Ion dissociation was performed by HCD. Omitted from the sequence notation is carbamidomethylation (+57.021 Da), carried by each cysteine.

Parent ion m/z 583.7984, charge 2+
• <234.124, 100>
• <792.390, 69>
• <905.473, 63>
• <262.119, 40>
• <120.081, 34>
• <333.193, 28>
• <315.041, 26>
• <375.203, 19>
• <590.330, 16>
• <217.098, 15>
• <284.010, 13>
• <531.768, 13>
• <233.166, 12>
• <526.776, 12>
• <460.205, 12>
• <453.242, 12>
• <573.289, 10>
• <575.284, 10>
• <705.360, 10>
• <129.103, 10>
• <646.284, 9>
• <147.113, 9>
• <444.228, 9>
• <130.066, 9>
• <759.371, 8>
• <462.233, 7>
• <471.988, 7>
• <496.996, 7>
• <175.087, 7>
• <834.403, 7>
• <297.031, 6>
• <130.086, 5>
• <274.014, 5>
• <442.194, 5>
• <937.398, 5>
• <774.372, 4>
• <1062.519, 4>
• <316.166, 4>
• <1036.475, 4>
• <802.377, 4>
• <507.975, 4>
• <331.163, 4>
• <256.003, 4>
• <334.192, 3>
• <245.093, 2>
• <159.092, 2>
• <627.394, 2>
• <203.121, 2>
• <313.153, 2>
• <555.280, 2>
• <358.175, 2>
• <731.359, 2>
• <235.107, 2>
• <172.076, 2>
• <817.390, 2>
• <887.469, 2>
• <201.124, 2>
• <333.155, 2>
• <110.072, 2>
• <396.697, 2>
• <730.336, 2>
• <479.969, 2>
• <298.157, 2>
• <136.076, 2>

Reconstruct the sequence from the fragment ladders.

The neutral mass of the precursor (m/z 583.7984, 2+) is 1165.582 Da.

The y ions, taken from the C-terminus, build up from water plus a proton (19.018):
y1 147.113: +128.095 = K
y2 333.193: +186.080 = W
y4 590.330: +257.137 = a gap consistent with E + K, or R + T
y6 792.390: +202.060 = a gap consistent with A + M, or D + S
y7 905.473: +113.083 = L/I
MH+ exceeds the last y ion by 261.12, corresponding to a gap consistent with F + N

For the b series, read from the N-terminus and start from a proton (1.007):
b2 262.119: +261.112 = a gap consistent with F + N
b3 375.203: +113.084 = L/I
b4 462.233: +87.030 = S
b6 705.360: +243.127 = a gap consistent with D + K, or R + S
b7 834.403: +129.043 = E
Gap between the last b ion and the whole peptide (MH+, less water): 314.18 = a gap consistent with K + W

From b 462.233, y 590.330 and the neutral mass: 115.03 = D
From b 705.360, y 590.330 and the neutral mass: 128.09 = K

Putting the steps together: {261.112}LSDKEWK. This is not a full sequence. Each L may be isoleucine.

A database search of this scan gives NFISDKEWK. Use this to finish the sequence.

261.112: NF, 261.111 by calculation
Peptide mass: 1165.577 Da (calculated).

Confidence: confident, 99%
What each peak is:
ion	m/z
y1	147.113
y2	333.193
y4	590.330
y6	792.390
y6^2	396.697
y7	905.473
y7^2	453.242
y8^2	526.776
b2	262.119
b3	375.203
b4	462.233
b6	705.360
b7	834.403
y1-H2O	129.103
y1-NH3	130.086
y2-NH3	316.166
y6-H2O	774.372
y7-H2O	887.469
b2-NH3	245.093
b3-NH3	358.175
b4-H2O	444.228
a2	234.124
p-NH3^2	575.284
int. IS	201.124
int. SDK-H2O	313.153
int. SDK	331.163
int. SDKE	460.205
imm. F	120.081
imm. W	159.092